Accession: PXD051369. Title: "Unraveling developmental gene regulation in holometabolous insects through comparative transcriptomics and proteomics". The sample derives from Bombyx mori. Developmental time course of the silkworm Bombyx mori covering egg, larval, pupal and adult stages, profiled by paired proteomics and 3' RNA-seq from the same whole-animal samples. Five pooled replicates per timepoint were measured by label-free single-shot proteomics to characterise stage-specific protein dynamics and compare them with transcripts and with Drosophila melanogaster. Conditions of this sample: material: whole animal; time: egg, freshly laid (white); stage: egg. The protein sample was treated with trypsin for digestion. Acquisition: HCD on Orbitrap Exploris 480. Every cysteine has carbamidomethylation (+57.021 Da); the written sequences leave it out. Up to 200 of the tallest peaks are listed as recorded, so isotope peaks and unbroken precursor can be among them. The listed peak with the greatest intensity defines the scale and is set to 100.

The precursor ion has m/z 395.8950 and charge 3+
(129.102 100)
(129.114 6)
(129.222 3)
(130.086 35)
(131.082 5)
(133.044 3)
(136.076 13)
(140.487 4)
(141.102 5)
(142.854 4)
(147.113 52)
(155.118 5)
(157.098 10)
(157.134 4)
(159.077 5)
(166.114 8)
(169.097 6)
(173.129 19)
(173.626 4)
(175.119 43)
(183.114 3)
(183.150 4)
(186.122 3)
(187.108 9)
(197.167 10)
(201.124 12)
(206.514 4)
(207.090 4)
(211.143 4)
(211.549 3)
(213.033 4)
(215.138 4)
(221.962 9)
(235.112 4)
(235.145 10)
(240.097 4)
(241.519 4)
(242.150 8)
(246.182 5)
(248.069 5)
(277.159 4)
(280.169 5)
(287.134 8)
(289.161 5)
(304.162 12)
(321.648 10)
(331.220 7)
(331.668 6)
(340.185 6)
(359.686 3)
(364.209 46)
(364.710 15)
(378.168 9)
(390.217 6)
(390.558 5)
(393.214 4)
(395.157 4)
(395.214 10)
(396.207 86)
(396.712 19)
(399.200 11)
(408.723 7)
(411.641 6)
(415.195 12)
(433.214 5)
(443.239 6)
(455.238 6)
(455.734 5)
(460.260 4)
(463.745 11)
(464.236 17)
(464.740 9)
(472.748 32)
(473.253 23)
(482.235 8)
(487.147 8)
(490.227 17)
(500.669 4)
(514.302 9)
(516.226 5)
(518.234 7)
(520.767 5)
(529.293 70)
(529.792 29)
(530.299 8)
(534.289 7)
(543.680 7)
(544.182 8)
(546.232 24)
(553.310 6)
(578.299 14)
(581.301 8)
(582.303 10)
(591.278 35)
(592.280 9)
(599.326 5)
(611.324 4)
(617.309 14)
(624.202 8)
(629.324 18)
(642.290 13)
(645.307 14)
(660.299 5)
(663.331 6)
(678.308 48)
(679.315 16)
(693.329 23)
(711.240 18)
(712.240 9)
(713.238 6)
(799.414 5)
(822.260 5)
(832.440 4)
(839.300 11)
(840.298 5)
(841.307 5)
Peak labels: 129.114 = imm R, 166.114 = y2++, 175.119 = y1, 280.169 = y4++, 331.220 = y2, 390.217 = prec-NH3+++, 408.723 = y6++, 443.239 = y3-NH3, 460.260 = y3, 463.745 = y7-H2O++, 464.236 = y7-NH3++, 464.740 = y7-NH3++ iso1, 472.748 = y7++, 473.253 = y7++ iso1, 529.293 = y8++, 529.792 = y8++ iso1, 530.299 = y8++ iso2, 799.414 = y6-NH3
Assignment: KLQQEVERR (0.99)
Mods: none; Formula: C49H88N18O16; Calculated mass: 1184.6626 Da; Error: +0.5 ppm; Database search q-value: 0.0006; Order not fixed by the main ion series: Q4-E5